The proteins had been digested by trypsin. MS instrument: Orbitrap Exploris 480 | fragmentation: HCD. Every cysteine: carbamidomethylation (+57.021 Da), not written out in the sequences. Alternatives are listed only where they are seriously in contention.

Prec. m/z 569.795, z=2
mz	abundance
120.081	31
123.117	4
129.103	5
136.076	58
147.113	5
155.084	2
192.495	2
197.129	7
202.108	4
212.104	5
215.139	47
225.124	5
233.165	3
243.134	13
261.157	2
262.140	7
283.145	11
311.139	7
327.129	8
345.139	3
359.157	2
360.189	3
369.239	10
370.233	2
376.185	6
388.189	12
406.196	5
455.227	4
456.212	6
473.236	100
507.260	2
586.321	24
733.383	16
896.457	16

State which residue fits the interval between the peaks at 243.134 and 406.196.
The gap is 163.062, which matches tyrosine (Y), residue mass 163.063.

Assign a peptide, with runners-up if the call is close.
1. ELYFIPNDK, 99%

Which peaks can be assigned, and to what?
120.081: imm. F | 129.103: y1-H2O+ | 136.076: imm. Y | 147.113: y1+ | 212.104: int(PN) | 215.139: a2+ | 225.124: b2-H2O+ | 243.134: b2+ | 262.140: y2+ | 283.145: int(YF-CO) | 311.139: int(YF) | 327.129: int(PND) | 359.157: y3-NH3+ | 376.185: y3+ | 388.189: b3-H2O+ | 406.196: b3+ | 455.227: y4-H2O+ | 456.212: y4-NH3+ | 473.236: y4+ | 586.321: y5+ | 733.383: y6+ | 896.457: y7+

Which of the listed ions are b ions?
b2 and b3.

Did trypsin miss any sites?
Zero missed sites.